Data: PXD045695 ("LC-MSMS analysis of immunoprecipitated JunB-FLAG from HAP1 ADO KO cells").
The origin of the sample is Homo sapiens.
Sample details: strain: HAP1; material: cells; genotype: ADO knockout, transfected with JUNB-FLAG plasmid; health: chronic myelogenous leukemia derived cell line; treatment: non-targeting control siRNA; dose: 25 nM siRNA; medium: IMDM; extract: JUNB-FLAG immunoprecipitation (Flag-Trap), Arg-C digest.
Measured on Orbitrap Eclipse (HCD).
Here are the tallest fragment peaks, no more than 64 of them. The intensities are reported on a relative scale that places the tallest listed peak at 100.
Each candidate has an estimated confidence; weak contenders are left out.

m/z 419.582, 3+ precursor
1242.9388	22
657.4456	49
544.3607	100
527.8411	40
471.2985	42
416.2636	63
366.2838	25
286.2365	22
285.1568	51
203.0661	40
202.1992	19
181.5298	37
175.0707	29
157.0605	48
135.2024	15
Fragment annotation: y4 at 416.2636, y5 +K at 544.3607, y6 +L at 657.4456, y9^2+ +GNL at 471.2985, y10^2+ +L at 527.8411, b2 +SD at 203.0661, a2 at 175.0707, int. LGN at 285.1568
Likeliest peptide: SDLGNLLKALGR, probability 90%
Matched intensity: 69%
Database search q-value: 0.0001
Species: Homo sapiens
Order not shown by the fragments: S1-D2, G4-L6, A9-R12